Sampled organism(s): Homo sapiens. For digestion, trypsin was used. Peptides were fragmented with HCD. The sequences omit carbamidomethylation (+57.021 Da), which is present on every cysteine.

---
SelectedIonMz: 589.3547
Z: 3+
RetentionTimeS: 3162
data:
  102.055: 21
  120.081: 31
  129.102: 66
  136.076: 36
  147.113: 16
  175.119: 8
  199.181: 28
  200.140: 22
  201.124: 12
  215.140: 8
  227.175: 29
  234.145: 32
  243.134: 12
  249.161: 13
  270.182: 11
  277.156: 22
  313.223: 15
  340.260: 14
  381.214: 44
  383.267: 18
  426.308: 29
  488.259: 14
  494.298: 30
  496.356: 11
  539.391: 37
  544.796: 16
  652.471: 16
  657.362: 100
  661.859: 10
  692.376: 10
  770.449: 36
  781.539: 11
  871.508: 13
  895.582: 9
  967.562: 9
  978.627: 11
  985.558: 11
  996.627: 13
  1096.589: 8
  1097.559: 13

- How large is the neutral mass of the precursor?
  The expression (m/z − 1.00728) × 3 evaluates to 1765.042 Da.

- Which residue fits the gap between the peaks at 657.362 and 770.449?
  That is a gap of 113.087, so it matches leucine or isoleucine (L/I) (residue mass 113.084).

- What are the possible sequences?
  #1 AKLIILENTIYLFSK (0.99)

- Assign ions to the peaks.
  102.055: Imm-E, 120.081: Imm-F, 129.102: y1-H2O, 136.076: Imm-Y, 147.113: y1, 199.181: internal-LI-CO, 200.140: b2, 215.140: internal-TI, 227.175: internal-LI, 234.145: y2, 243.134: internal-LE, 249.161: internal-IY-CO, 277.156: internal-IY, 313.223: b3, 340.260: internal-LII, 381.214: y3, 426.308: b4, 494.298: y4, 539.391: b5, 652.471: b6, 657.362: y5, 770.449: y6, 1097.559: y9-NH3

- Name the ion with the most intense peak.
  Peak at m/z 657.362, assigned y5: the last 5 residues (YLFSK), charge 1+.